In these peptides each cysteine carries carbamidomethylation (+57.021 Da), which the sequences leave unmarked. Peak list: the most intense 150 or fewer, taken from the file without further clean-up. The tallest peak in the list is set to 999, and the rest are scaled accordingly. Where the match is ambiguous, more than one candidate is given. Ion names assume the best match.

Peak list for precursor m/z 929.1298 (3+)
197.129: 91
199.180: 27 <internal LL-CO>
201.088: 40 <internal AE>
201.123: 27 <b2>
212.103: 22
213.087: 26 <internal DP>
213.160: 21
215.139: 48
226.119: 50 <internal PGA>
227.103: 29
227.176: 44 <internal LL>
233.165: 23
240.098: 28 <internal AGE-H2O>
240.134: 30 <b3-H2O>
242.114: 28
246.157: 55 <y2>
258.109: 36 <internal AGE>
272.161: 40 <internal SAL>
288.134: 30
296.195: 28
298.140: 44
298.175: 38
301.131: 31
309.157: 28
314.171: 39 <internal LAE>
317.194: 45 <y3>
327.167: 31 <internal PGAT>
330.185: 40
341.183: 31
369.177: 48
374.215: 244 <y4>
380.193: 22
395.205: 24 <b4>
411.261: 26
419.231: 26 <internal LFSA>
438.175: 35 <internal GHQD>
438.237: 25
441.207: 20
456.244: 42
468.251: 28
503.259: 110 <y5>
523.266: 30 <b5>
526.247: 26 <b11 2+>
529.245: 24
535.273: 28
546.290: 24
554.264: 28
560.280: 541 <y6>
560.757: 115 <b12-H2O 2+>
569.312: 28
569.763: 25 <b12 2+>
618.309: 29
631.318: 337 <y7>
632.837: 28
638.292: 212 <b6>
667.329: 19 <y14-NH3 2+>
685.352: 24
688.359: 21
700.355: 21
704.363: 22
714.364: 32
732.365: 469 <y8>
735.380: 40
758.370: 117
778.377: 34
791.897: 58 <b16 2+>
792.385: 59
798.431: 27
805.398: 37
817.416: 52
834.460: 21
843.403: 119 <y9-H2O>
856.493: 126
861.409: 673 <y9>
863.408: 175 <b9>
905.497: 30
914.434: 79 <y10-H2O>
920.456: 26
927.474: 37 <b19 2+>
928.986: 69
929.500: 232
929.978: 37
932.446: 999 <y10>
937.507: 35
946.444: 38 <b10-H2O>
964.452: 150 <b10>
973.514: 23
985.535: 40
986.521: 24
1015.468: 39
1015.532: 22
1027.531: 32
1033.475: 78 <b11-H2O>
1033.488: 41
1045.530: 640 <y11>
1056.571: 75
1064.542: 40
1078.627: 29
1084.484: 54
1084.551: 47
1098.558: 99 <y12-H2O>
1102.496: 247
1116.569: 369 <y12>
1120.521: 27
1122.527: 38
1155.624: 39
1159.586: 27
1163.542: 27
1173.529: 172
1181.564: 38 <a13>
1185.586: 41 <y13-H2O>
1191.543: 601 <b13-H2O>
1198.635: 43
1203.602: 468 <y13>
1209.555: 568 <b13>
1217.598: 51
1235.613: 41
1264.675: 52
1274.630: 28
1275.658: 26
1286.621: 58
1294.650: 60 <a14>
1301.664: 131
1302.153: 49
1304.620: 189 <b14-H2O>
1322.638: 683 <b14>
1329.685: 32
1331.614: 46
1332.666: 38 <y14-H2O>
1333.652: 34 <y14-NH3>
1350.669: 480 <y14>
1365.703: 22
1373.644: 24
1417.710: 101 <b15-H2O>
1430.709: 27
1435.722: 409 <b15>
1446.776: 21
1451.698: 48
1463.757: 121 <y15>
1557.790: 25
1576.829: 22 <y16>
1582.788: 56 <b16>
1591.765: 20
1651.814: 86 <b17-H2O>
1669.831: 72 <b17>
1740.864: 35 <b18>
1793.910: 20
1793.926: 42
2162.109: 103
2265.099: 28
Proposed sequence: SIGHQDPGATSSALLFSALAETAGEGAAR
Confidence in the match: 99%
Other candidates: -
Formula: C118H189N35O43 | Calculated mass: 2784.3678 Da | Mass error: -0.1 ppm | Matched intensity: 72% | Cleavages seen: 23 of 28 | From protein: PTS-dependent dihydroxyacetone kinase, ADP-binding subunit DhaL (dhaL, A0ABY3ZG24) | Species: Streptomyces rimosus | Neutral mass: 2784.368 Da | Residues the ladder does not order: S1-I2, G3-H4, P7-A9, A28-R29

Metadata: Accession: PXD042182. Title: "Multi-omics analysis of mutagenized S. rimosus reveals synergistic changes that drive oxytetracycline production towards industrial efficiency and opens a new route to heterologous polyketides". Organism(s): Streptomyces rimosus subsp. rimosus. Conditions of this sample: material: cells. enzyme=trypsin. Instrument = Q Exactive HF. Fragments with a clear isotope pattern were recalculated as singly charged ions.